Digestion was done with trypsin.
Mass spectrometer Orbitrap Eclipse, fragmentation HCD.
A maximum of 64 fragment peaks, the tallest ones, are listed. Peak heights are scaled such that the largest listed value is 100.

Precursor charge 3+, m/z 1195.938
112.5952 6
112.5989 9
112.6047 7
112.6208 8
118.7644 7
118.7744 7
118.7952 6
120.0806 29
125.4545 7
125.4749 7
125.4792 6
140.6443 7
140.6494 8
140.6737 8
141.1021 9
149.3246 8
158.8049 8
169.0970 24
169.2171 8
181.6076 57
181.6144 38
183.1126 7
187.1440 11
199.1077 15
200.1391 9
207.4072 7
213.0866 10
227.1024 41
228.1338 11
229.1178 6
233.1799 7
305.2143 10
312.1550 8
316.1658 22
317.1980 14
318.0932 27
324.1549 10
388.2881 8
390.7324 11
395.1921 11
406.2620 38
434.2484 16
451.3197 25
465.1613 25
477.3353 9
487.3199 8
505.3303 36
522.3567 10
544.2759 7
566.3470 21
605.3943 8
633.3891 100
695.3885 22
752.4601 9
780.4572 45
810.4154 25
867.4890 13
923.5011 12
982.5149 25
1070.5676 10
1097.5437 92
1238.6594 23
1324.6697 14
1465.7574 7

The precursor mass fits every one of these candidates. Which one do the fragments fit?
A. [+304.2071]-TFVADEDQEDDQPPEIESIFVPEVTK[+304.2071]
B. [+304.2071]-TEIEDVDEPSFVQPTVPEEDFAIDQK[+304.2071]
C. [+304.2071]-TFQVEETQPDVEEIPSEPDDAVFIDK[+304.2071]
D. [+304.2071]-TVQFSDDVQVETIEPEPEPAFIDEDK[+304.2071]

D fits best.

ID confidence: 99%
Fragment assignments: y(1) (451.3197); y(2) (566.3470); y(3) (695.3885); y(4) (810.4154); y(5) (923.5011); y(6) (1070.5676); y(8) (1238.6594); b(1) (406.2620); b(2) (505.3303); b(3) (633.3891); b(4) (780.4572); b(5) (867.4890); b(6) (982.5149); b(7) (1097.5437); b(9) (1324.6697); b(2)-H2O (487.3199); a(2) (477.3353); a(3) (605.3943); a(4) (752.4601); int(PA-CO) (141.1021); int(PA) (169.0970); int(EP-CO) (199.1077); int(VQ-CO) (200.1391); int(EP) (227.1024); int(VQ) (228.1338); int(VE) (229.1178); int(PAF) (316.1658); int(SDD) (318.0932); int(PEP) (324.1549); int(PEPA) (395.1921); int(FSDD) (465.1613); int(PAFID) (544.2759); immonium F (120.0806); whole tag (305.2143)